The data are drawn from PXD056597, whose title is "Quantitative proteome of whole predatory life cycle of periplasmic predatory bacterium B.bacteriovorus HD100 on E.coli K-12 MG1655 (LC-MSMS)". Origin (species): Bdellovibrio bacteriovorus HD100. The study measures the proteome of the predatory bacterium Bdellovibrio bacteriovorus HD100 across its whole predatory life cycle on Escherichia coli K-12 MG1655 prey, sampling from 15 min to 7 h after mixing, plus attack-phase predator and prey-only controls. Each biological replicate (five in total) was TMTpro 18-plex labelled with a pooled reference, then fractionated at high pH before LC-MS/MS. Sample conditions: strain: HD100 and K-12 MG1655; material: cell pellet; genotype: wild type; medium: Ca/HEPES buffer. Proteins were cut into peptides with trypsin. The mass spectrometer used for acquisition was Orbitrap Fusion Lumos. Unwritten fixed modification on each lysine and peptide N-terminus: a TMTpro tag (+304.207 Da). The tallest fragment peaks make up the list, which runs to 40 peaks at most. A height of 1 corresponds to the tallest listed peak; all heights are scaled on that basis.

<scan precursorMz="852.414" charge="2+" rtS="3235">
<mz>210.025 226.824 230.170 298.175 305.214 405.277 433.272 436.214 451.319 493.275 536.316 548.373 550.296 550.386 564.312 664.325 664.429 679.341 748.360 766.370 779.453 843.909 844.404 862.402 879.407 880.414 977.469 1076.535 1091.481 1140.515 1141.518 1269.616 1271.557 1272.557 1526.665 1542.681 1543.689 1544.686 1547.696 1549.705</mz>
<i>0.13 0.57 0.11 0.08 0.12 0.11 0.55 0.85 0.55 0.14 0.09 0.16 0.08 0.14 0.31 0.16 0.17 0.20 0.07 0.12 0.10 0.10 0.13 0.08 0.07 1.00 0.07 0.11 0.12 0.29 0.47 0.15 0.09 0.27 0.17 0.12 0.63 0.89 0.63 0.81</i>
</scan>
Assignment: QMPYSELDSSSR (confidence 0.90)
PTMs: only the fixed ones
Monoisotopic mass: 1702.8157 Da
Cleavages seen: 4 of 11
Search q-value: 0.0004
Source protein: HD-GYP domain-containing protein (Bd1762, Q6MM79)
Protein positions: 42-53
Species: Bdellovibrio bacteriovorus
Observed mass: 1702.813 Da
Order not fixed by the main ion series: P3-E6, L7-D8, S9-R12
What each peak is:
  305.214 tag ion
  405.277 a1
  433.272 b1
  436.214 y4
  536.316 a2
  564.312 b2
  664.325 y6
  1140.515 y10
  1271.557 y11